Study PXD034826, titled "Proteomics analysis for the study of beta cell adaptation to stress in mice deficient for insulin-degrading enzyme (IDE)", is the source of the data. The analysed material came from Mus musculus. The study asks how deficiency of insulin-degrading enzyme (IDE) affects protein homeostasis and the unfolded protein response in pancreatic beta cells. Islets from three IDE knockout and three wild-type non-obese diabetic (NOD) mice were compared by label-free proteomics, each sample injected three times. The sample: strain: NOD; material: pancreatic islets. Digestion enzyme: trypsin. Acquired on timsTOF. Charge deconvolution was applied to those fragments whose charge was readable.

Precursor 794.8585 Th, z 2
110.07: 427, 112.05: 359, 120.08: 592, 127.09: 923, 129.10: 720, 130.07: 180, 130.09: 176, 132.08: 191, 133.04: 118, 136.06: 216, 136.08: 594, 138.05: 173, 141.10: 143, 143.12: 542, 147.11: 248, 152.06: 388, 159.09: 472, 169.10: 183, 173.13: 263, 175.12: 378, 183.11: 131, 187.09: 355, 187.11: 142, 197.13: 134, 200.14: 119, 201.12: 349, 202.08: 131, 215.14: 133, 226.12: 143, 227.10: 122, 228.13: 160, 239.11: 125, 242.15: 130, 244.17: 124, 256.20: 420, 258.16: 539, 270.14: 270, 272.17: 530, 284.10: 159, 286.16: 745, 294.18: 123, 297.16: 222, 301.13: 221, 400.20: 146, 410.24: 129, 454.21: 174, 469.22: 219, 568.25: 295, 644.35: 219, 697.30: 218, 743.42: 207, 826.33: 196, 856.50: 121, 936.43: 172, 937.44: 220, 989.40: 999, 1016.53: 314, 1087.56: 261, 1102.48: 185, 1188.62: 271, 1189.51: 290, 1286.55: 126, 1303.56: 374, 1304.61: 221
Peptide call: VWNSIYEENC[Carbamidomethyl]FK
Est. probability: 0.99
Modified residues: carbamidomethylation on C10; Formula: C72H101N17O22S; Calculated monoisotopic mass: 1587.7028 Da; Bond coverage: 10 of 11; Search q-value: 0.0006; From protein: ERO1-like protein beta (Ero1b, Q8R2E9); Position in protein: 198-209; Protein's organism: Mus musculus; Precursor neutral mass: 1587.702 Da; Stretches of unproven order: V1-W2
Ions assigned: {"imm. F": 120.08, "y1-H2O": 129.10, "y1-NH3": 130.09, "imm. C(cam)": 133.04, "imm. Y": 136.08, "y1": 147.11, "imm. W": 159.09, "a2": 258.16, "b2": 286.16, "y2": 294.18, "b3": 400.20, "y3": 454.21, "b4-H2O": 469.22, "y4": 568.25, "y5": 697.30, "y6": 826.33, "y7": 989.40, "y8": 1102.48, "y9": 1189.51, "y10-NH3": 1286.55, "y10": 1303.56}